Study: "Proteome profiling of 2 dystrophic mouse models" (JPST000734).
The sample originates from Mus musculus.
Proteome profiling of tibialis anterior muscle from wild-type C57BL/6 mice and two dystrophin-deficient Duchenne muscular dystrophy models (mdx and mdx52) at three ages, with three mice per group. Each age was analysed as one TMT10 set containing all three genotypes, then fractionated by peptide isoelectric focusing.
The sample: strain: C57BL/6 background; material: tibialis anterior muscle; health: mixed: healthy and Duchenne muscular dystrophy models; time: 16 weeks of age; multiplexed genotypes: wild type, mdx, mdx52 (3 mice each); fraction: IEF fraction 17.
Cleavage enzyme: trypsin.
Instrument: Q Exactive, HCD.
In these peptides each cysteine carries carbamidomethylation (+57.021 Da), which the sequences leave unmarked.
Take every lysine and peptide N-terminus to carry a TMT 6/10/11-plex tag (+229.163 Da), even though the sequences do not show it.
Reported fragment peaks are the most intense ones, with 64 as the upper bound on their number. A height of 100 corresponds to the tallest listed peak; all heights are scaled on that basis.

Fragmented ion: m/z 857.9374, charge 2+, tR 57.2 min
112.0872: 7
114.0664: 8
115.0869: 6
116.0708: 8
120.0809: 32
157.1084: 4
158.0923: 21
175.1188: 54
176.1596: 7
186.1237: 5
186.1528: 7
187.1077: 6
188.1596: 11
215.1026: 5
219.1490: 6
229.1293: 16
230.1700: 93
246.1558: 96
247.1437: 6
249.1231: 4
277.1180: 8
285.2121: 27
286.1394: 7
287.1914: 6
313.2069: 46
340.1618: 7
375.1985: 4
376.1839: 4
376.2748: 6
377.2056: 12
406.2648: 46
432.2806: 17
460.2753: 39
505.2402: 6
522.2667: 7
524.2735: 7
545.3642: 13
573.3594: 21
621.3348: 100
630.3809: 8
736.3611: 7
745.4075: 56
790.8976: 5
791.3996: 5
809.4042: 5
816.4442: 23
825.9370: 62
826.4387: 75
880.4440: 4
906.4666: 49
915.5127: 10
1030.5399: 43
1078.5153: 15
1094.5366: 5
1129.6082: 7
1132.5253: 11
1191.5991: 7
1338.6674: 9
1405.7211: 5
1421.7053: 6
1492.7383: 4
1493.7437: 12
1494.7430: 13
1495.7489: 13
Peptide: M(ox)FLGDAVDVFEAR
How sure: confident
Competing matches: -
Modified residues: oxidation on M1
Molecular formula: C74[13C]4H120N17[15N]O23S
Calculated mass: 1713.8599 Da
Bonds covered: 11 of 12
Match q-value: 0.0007
Observed mass: 1713.860 Da
Residues the ladder does not order: G4-D5
Ion assignments:
112.0872: 7 <immonium R-NH3>
114.0664: 8 <?>
115.0869: 6 <?>
116.0708: 8 <?>
120.0809: 32 <immonium F>
157.1084: 4 <y1-H2O>
158.0923: 21 <y1-NH3>
175.1188: 54 <y1>
176.1596: 7 <?>
186.1237: 5 <?>
186.1528: 7 <?>
187.1077: 6 <?>
188.1596: 11 <?>
215.1026: 5 <?>
219.1490: 6 <?>
229.1293: 16 <y2-NH3>
230.1700: 93 <tag ion>
246.1558: 96 <y2>
247.1437: 6 <?>
249.1231: 4 <?>
277.1180: 8 <?>
285.2121: 27 <?>
286.1394: 7 <internal LGD>
287.1914: 6 <?>
313.2069: 46 <?>
340.1618: 7 <?>
375.1985: 4 <y3>
376.1839: 4 <internal VFE>
376.2748: 6 <?>
377.2056: 12 <b1>
406.2648: 46 <?>
432.2806: 17 <?>
460.2753: 39 <b2-CH4SO>
505.2402: 6 <y4-NH3>
522.2667: 7 <y4>
524.2735: 7 <b2>
545.3642: 13 <?>
573.3594: 21 <b3-CH4SO>
621.3348: 100 <y5>
630.3809: 8 <b4-CH4SO>
736.3611: 7 <y6>
745.4075: 56 <b5-CH4SO>
790.8976: 5 <?>
791.3996: 5 <b5-H2O>
809.4042: 5 <b5>
816.4442: 23 <b6-CH4SO>
825.9370: 62 <prec-CH4SO 2+>
826.4387: 75 <prec-CH4SO 2+ isotope>
880.4440: 4 <b6>
906.4666: 49 <y8>
915.5127: 10 <b7-CH4SO>
1030.5399: 43 <b8-CH4SO>
1078.5153: 15 <y10>
1094.5366: 5 <b8>
1129.6082: 7 <b9-CH4SO>
1132.5253: 11 <?>
1191.5991: 7 <y11>
1338.6674: 9 <y12>
1405.7211: 5 <b11-CH4SO>
1421.7053: 6 <?>
1492.7383: 4 <?>
1493.7437: 12 <?>
1494.7430: 13 <?>
1495.7489: 13 <?>